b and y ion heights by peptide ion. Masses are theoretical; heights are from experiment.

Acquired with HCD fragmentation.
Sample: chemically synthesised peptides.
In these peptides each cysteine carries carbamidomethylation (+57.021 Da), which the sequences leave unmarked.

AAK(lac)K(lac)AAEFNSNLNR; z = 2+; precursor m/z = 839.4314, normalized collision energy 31
143.08 / 0.123 <b2>
175.12 / 0.511 <y1>
289.16 / 0.089 <y2>
343.20 / 1.000 <b3>
402.25 / 0.184 <y3>
516.29 / 0.174 <y4>
543.31 / 0.045 <b4>
603.32 / 0.212 <y5>
638.81 / 0.033 <b11(2+)>
717.36 / 0.312 <y6>
814.43 / 0.019 <b7>
864.43 / 0.359 <y7>
993.47 / 0.193 <y8>
1064.51 / 0.544 <y9>
1135.55 / 0.534 <y10>
1335.67 / 0.200 <y11>

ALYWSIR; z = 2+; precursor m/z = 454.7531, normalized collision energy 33
175.12 / 0.224 <y1>
185.13 / 0.166 <b2>
281.16 / 0.007 <y4(2+)>
288.20 / 0.056 <y2>
348.19 / 0.019 <b3>
362.69 / 0.019 <y5(2+)>
375.24 / 0.487 <y3>
561.31 / 0.792 <y4>
724.38 / 1.000 <y5>
837.46 / 0.036 <y6>

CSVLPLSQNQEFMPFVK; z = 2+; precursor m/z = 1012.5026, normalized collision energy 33
147.11 / 0.175 <y1>
246.18 / 0.182 <y2>
393.25 / 0.077 <y3>
490.30 / 1.000 <y4>
621.34 / 0.185 <y5>
768.41 / 0.127 <y6>
782.90 / 0.283 <y13(2+)>
839.44 / 0.036 <y14(2+)>
897.45 / 0.117 <y7>
999.49 / 0.034 <b9>
1025.51 / 0.075 <y8>
1139.56 / 0.205 <y9>
1267.61 / 0.098 <y10>
1354.65 / 0.379 <y11>
1467.73 / 0.070 <y12>
1564.78 / 0.366 <y13>

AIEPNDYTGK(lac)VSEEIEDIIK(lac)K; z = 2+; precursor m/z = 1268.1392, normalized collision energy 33
147.11 / 0.111 <y1>
185.13 / 0.267 <b2>
314.17 / 0.041 <b3>
347.23 / 1.000 <y2>
460.31 / 0.517 <y3>
573.40 / 0.299 <y4>
640.29 / 0.039 <b6>
688.42 / 0.223 <y5>
803.36 / 0.086 <b7>
803.37 / 0.086 <b14(2+)>
817.47 / 0.245 <y6>
904.40 / 0.041 <b8>
930.55 / 0.155 <y7>
961.43 / 0.056 <b9>
1059.59 / 0.172 <y8>
1111.56 / 0.157 <y18(2+)>
1161.54 / 0.079 <b10>
1188.64 / 0.149 <y9>
1260.61 / 0.049 <b11>
1275.67 / 0.795 <y10>
1374.74 / 0.433 <y11>
1574.85 / 0.108 <y12>
1631.87 / 0.312 <y13>
1732.92 / 0.216 <y14>
1895.98 / 0.078 <y15>

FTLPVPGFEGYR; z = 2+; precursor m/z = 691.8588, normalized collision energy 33
175.12 / 0.097 <y1>
249.12 / 0.135 <b2>
395.20 / 0.086 <y3>
413.20 / 0.317 <y7(2+)>
459.26 / 0.016 <b4>
511.26 / 0.008 <y9(2+)>
524.25 / 0.028 <y4>
567.80 / 0.020 <y10(2+)>
671.31 / 0.030 <y5>
728.34 / 0.077 <y6>
825.39 / 1.000 <y7>
924.46 / 0.067 <y8>
1021.51 / 0.932 <y9>
1134.59 / 0.076 <y10>
1235.64 / 0.017 <y11>

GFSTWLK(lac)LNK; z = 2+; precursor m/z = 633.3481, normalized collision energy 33
147.11 / 0.255 <y1>
205.10 / 0.688 <b2>
261.16 / 0.539 <y2>
292.13 / 0.166 <b3>
344.22 / 0.022 <y5(2+)>
374.24 / 0.507 <y3>
393.18 / 0.018 <b4>
437.26 / 0.072 <y6(2+)>
487.79 / 0.021 <y7(2+)>
574.36 / 0.891 <y4>
687.44 / 1.000 <y5>
873.52 / 0.812 <y6>
974.57 / 0.396 <y7>
1061.60 / 0.645 <y8>

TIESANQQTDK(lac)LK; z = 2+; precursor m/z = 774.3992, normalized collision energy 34
147.11 / 0.465 <y1>
215.14 / 1.000 <b2>
260.20 / 0.144 <y2>
344.18 / 0.185 <b3>
431.21 / 0.093 <b4>
460.31 / 0.447 <y3>
575.34 / 0.306 <y4>
676.39 / 0.538 <y5>
804.45 / 0.401 <y6>
932.50 / 0.238 <y7>
1046.55 / 0.579 <y8>
1117.58 / 0.276 <y9>
1204.62 / 0.652 <y10>
1333.66 / 0.733 <y11>

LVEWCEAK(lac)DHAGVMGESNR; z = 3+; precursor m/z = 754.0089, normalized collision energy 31
175.12 / 0.186 <y1>
213.16 / 1.000 <b2>
253.12 / 0.015 <y4(2+)>
289.16 / 0.059 <y2>
342.20 / 0.284 <b3>
347.15 / 0.018 <y6(2+)>
376.19 / 0.153 <y3>
425.20 / 0.025 <y8(2+)>
505.24 / 0.061 <y4>
528.28 / 0.031 <b4>
529.25 / 0.085 <y10(2+)>
562.26 / 0.279 <y5>
586.76 / 0.039 <y11(2+)>
686.82 / 0.181 <y12(2+)>
688.31 / 0.005 <b5>
693.30 / 0.286 <y6>
706.32 / 0.010 <b11(2+)>
722.34 / 0.352 <y13(2+)>
734.83 / 0.008 <b12(2+)>
786.86 / 0.356 <y14(2+)>
792.37 / 0.066 <y7>
849.39 / 0.422 <y8>
849.88 / 0.014 <b14(2+)>
888.39 / 0.017 <b7>
920.43 / 0.242 <y9>
1057.48 / 0.197 <y10>
1073.97 / 0.001 <y18(2+)>
1172.51 / 0.134 <y11>
1340.59 / 0.001 <b10>
1372.63 / 0.041 <y12>
1411.63 / 0.003 <b11>
1443.66 / 0.039 <y13>
1572.71 / 0.020 <y14>

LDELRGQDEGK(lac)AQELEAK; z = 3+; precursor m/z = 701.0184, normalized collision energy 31
147.11 / 0.805 <y1>
218.15 / 0.618 <y2>
229.12 / 0.722 <b2>
347.19 / 0.109 <y3>
358.16 / 0.123 <b3>
359.19 / 0.165 <y6(2+)>
394.71 / 0.016 <y7(2+)>
460.28 / 0.375 <y4>
464.23 / 0.092 <b8(2+)>
471.24 / 0.080 <b4>
523.28 / 0.051 <y9(2+)>
589.32 / 0.159 <y5>
627.35 / 0.067 <b5>
717.38 / 0.360 <y6>
788.41 / 1.000 <y7>
812.43 / 0.156 <b7>
815.91 / 0.190 <y14(2+)>
821.39 / 0.030 <b14(2+)>
872.45 / 0.162 <y15(2+)>
877.93 / 0.024 <b15(2+)>
927.45 / 0.154 <b8>
936.97 / 0.447 <y16(2+)>
942.45 / 0.054 <b16(2+)>
988.53 / 0.143 <y8>
994.48 / 0.348 <y17(2+)>
1045.55 / 0.058 <y9>
1056.50 / 0.048 <b9>
1113.52 / 0.395 <b10>
1313.63 / 0.129 <b11>
1384.67 / 0.010 <b12>
1474.70 / 0.024 <y13>
1641.77 / 0.012 <b14>

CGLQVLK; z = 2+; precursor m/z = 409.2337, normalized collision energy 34
147.11 / 1.000 <y1>
218.06 / 0.320 <b2>
244.17 / 0.048 <y4(2+)>
260.20 / 0.391 <y2>
331.14 / 0.366 <b3>
359.27 / 0.202 <y3>
459.20 / 0.207 <b4>
487.32 / 0.138 <y4>
600.41 / 0.070 <y5>
657.43 / 0.315 <y6>

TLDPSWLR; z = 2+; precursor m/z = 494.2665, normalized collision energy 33
175.12 / 0.113 <y1>
215.14 / 0.164 <b2>
288.20 / 0.037 <y2>
329.69 / 0.080 <y5(2+)>
330.17 / 0.060 <b3>
387.20 / 0.007 <y6(2+)>
474.28 / 0.038 <y3>
561.31 / 0.092 <y4>
658.37 / 1.000 <y5>
773.39 / 0.245 <y6>
886.48 / 0.010 <y7>

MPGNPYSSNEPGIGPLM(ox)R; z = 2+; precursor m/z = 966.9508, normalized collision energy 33
175.12 / 0.476 <y1>
229.10 / 0.176 <b2>
286.12 / 0.162 <b3>
400.16 / 0.838 <b4>
497.22 / 0.049 <b5>
532.29 / 0.145 <y4>
589.31 / 0.363 <y5>
660.28 / 0.140 <b6>
702.40 / 0.059 <y6>
759.42 / 0.056 <y7>
767.37 / 0.155 <y14(2+)>
856.47 / 1.000 <y8>
901.43 / 0.110 <y17(2+)>
948.39 / 0.060 <b9>
985.51 / 0.157 <y9>
1077.43 / 0.109 <b10>
1099.56 / 0.141 <y10>
1186.59 / 0.265 <y11>
1273.62 / 0.477 <y12>
1436.68 / 0.112 <y13>
1533.74 / 0.391 <y14>
1647.78 / 0.049 <y15>
1704.80 / 0.067 <y16>